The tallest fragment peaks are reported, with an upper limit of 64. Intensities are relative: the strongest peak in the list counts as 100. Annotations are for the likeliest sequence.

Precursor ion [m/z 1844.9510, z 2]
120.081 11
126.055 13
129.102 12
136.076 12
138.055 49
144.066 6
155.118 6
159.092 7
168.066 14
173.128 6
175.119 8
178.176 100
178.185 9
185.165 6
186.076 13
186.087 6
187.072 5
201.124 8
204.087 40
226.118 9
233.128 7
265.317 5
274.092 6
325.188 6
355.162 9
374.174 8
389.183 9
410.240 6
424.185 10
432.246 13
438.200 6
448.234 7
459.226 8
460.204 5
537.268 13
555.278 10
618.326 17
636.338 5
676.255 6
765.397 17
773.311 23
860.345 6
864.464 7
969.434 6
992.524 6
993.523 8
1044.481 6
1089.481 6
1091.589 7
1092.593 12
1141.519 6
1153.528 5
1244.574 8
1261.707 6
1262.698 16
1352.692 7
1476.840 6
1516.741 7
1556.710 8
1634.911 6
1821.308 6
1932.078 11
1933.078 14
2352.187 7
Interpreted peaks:
  432.246 y4
  618.326 y5 +W
  765.397 y6 +F
  864.464 y7 +V
  992.524 y8 +Q
  1091.589 y9 +V
  1261.707 y11 +GI
  187.072 b2 +EG
  460.204 b5 +SVS
  129.102 y1-H2O
  355.162 b4-H2O
  555.278 b6-H2O
  120.081 imm(F)
  159.092 imm(W)
Sequence: EGSVSIVGAVSPPGGDFSDPVTSATLGIVQVFWGLDK (confidence 0.90)
Modifications: none
Molecular formula: C167H258N40O54
Calculated monoisotopic mass: 3687.8672 Da
Mass error: +5.5 ppm
Intensity explained: 18%
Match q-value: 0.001
Order not shown by the fragments: E1-G2, S3-S5, I6-L26, G27-I28, G34-K37

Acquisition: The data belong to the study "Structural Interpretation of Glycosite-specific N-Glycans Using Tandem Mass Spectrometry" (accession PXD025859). Sample conditions: organism: Mus musculus; material: brain; treatment: untreated; extract: MAX glycopeptide enrichment. Digestion: trypsin. Mass spectrometer: Orbitrap Fusion Lumos. Fragmentation method: HCD.